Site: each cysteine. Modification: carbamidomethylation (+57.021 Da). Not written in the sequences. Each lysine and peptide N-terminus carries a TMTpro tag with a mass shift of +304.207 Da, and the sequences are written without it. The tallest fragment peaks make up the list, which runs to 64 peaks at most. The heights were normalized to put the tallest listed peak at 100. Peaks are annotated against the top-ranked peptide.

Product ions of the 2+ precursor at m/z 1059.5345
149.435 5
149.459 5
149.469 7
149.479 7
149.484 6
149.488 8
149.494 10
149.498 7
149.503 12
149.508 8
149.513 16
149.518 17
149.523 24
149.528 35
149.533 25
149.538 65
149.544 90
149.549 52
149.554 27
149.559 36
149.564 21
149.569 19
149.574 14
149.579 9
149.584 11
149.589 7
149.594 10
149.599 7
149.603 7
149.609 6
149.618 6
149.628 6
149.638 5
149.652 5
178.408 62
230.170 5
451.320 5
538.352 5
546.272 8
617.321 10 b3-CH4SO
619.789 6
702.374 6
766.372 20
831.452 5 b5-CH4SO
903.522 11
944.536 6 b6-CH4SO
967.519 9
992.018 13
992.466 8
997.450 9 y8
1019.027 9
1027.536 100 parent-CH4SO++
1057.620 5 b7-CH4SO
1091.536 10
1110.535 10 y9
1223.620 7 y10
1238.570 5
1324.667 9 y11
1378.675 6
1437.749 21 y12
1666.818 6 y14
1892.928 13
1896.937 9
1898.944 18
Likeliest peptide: M(+15.99)NDLTIIQTTQGFCR
Posterior probability: 90%
Mods: oxidation on M1; Formula: C83[13C]7H149N23[15N]2O29S2; Theoretical neutral mass: 2117.0570 Da; Precursor error: -1.2 ppm; Matched intensity: 19%; Protein: Phosphopentomutase (PGM2, Q96G03); Taxon: Homo sapiens; Observed mass: 2117.054 Da; Stretches of unproven order: N2-D3, Q8-R15

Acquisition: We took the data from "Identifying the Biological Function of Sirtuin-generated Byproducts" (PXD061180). Species of origin: Homo sapiens. Sample conditions: strain: HCT116; material: cell lysate; extract: soluble fraction after 48-58 °C heat gradient; multiplexed treatments: water control, O-acetyl-ADP-ribose, ADP-ribose, nicotinamide, NAD, AMP (1 mM each). enzyme=trypsin. The instrument in this experiment was Orbitrap Fusion Lumos; ions were fragmented by HCD.